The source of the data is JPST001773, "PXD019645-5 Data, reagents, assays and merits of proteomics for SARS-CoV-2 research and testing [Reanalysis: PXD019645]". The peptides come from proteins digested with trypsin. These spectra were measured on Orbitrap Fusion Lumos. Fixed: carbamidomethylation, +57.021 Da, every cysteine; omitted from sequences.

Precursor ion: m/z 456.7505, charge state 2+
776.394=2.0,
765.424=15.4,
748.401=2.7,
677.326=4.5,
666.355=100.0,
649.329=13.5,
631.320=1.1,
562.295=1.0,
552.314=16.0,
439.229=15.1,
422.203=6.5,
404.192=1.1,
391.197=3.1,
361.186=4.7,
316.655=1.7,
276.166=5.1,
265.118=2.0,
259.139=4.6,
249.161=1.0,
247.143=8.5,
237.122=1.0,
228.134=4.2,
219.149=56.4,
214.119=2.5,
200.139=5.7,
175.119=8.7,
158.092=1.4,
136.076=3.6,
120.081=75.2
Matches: {"FVNLYTR": "99%"}
Modifications: none
Molecular formula: C43H65N11O11
Monoisotopic mass: 911.4865 Da
Precursor mass error: -0.1 ppm
Intensity explained: 97%
Cleavages seen: 6 of 6
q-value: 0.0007
Interpreted peaks: 175.119 -> y1 | 276.166 -> y2 | 439.229 -> y3 | 552.314 -> y4 | 666.355 -> y5 | 765.424 -> y6 | 247.143 -> b2 | 361.186 -> b3 | 158.092 -> y1-NH3 | 259.139 -> y2-NH3 | 422.203 -> y3-NH3 | 649.329 -> y5-NH3 | 748.401 -> y6-NH3 | 219.149 -> a2 | 200.139 -> int NL-CO | 214.119 -> int VN | 228.134 -> int NL | 237.122 -> int YT-CO | 265.118 -> int YT | 391.197 -> int NLY | 120.081 -> imm(F) | 136.076 -> imm(Y)